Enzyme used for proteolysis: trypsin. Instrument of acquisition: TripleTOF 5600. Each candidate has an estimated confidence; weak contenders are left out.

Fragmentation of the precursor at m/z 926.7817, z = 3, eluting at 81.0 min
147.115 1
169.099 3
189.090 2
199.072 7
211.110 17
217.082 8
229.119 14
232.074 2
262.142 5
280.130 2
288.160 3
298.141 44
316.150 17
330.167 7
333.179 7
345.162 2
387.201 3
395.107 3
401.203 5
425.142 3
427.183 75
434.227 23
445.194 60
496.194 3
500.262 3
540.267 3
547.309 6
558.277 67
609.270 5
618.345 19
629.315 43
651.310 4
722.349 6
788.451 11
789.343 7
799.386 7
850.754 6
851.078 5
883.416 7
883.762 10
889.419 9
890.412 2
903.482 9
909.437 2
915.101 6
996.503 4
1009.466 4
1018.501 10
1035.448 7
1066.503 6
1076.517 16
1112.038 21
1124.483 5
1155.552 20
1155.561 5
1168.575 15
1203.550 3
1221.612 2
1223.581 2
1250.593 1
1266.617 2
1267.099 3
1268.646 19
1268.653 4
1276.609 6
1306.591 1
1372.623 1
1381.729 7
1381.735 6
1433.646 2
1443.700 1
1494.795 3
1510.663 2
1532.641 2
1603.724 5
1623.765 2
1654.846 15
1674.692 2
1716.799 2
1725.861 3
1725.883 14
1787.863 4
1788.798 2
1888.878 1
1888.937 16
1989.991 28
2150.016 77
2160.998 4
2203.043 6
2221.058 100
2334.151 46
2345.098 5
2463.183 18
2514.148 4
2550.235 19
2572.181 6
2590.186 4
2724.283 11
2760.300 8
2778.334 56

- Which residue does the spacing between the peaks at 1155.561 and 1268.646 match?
  The gap is 113.085, which matches leucine or isoleucine (L/I), residue mass 113.084.

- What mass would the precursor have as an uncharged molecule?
  The m/z less the proton mass (1.00728), all multiplied by 3, is 2777.323 Da.

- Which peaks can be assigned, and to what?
  147.115 y1 +K | 262.142 y2 +D | 333.179 y3 +A | 434.227 y4 +T | 547.309 y5 +I | 618.345 y6 +A | 788.451 y8 +GI | 903.482 y9 +D | 1018.501 y10 +D | 1155.561 y11 +H | 1268.646 y12 +L | 1381.735 y13 +I | 1494.795 y14 +L | 1654.846 y15 +C[+57.0215] | 1725.883 y16 +A | 1888.937 y17 +Y | 1989.991 y18 +T | 2150.016 y19 +C[+57.0215] | 2221.058 y20 +A | 2334.151 y21 +L | 2463.183 y22 +E | 2550.235 y23 +S | 883.762 y24(3+) +V | 229.119 b2 +[+42.0106]-SV | 316.150 b3 +S | 445.194 b4 +E | 558.277 b5 +L | 629.315 b6 +A | 789.343 b7 +C[+57.0215] | 1124.483 b10 +TYA | 1510.663 b13 +C[+57.0215]LI | 1623.765 b14 +L | 2160.998 b19 | 2345.098 b21 +AI | 1223.581 b22(2+) +T | 1066.503 y19-H2O(2+) | 2203.043 y20-H2O | 1266.617 y23-H2O(2+) | 1267.099 y23-NH3(2+) | 211.110 b2-H2O | 298.141 b3-H2O | 427.183 b4-H2O | 540.267 b5-H2O | 1035.448 b9-H2O | 288.160 a3 | 2778.334 p | 199.072 internal SE-H2O | 217.082 internal SE | 232.074 internal AC[+57.0215] | 330.167 internal SEL | 401.203 internal SELA | 425.142 internal HDDG

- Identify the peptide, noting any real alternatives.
  [+42.0106]-SVSELAC[+57.0215]TYAC[+57.0215]LILHDDGIAITADK (confidence 99%)